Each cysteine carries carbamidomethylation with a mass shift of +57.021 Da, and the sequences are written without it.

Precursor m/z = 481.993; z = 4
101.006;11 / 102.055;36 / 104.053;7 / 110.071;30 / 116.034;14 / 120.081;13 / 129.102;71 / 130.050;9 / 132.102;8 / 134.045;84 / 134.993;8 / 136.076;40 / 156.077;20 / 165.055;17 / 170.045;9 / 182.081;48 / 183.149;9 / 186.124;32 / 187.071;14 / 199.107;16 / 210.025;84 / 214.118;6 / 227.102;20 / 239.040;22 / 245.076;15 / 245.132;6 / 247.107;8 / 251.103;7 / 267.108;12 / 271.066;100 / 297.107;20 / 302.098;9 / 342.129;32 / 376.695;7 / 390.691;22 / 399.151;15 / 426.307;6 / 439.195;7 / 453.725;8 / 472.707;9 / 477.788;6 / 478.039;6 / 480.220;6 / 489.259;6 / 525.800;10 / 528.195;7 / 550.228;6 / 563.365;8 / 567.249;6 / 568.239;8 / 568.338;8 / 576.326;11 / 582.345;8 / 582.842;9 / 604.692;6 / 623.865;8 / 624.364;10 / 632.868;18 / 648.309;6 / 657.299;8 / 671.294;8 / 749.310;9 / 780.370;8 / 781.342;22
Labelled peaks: 134.045 y_1, 102.055 imm. E, 110.071 imm. H, 632.868 b_11^2+, 245.076 y_2-H2O, 116.034 y_1-H2O, 525.800 b_9^2+, 624.364 b_11-H2O^2+ M+1, 302.098 y_3-H2O, 582.842 b_10^2+ M+1, 582.345 b_10^2+, 623.865 b_11-H2O^2+, 563.365 b_5, 426.307 b_4
Putative peptide: KVVVHKETEITPEDGED [probable, 90%]
PTMs: none
Molecular formula: C82H133N21O32
Explained intensity: 24%
Cleavages seen: 6 of 16
From protein: Band 4.1-like protein 3 (EPB41L3, Q9Y2J2)
Specificity: one end was not made by the enzyme
Order not shown by the fragments: K1-V4, K6-E9, P12-E16

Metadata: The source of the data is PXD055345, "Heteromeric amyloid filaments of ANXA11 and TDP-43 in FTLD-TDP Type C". Origin (species): Homo sapiens. Recorded for this sample: material: prefrontal cortex, sarkosyl-insoluble filament extract; clinical group: FTLD-TDP type C; extract: sarkosyl-insoluble, chymotrypsin digest; fraction: 1. Digestion: chymotrypsin. Spectra were recorded on Q Exactive Plus using HCD fragmentation.